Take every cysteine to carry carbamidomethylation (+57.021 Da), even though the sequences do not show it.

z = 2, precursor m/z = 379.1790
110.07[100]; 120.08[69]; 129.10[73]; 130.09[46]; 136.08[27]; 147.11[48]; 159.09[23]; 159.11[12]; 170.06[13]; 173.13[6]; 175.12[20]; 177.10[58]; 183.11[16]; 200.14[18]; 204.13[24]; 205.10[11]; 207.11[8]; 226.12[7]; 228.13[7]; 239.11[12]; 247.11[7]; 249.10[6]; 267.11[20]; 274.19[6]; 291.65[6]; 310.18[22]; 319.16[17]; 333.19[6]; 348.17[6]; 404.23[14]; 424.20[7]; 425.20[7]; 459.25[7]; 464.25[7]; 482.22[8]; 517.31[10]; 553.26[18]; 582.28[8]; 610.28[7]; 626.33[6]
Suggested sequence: GFAYDGK (prob. 99%)
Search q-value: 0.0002
Observed mass: 756.343 Da
Matched peaks:
m/z 120.08: imm. F
m/z 129.10: y1-H2O
m/z 130.09: y1-NH3
m/z 136.08: imm. Y
m/z 147.11: y1
m/z 177.10: a2
m/z 204.13: y2
m/z 205.10: b2
m/z 319.16: y3
m/z 482.22: y4
m/z 553.26: y5

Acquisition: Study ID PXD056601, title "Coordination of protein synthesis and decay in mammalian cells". The sample under study is from Mus musculus. The proteins had been digested by trypsin. These are HCD spectra acquired on Orbitrap Exploris 480.